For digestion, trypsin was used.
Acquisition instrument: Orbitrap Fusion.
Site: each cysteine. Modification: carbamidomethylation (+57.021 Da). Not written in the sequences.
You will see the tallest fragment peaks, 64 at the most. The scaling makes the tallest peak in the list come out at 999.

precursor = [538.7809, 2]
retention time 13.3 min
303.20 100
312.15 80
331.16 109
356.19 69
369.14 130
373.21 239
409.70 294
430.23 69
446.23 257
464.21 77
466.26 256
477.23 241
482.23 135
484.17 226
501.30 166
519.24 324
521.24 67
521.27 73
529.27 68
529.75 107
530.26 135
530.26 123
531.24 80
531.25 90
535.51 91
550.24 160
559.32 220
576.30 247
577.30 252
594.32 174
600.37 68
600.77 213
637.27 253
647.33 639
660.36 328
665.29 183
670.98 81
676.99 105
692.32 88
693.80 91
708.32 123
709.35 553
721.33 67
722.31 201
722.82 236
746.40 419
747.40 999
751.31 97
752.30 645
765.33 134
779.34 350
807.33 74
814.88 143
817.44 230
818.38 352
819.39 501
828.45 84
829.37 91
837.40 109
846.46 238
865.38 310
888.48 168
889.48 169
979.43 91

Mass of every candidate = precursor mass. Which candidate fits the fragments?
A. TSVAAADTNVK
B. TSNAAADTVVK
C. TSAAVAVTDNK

C, which is TSAAVAVTDNK.

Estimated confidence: 99%
Peak assignments: 477.23 (y(4)), 576.30 (y(5)), 647.33 (y(6)), 746.40 (y(7)), 817.44 (y(8)), 888.48 (y(9)), 331.16 (b(4)), 430.23 (b(5)), 530.26 (p-NH3^2), 889.48 (y(9) iso1)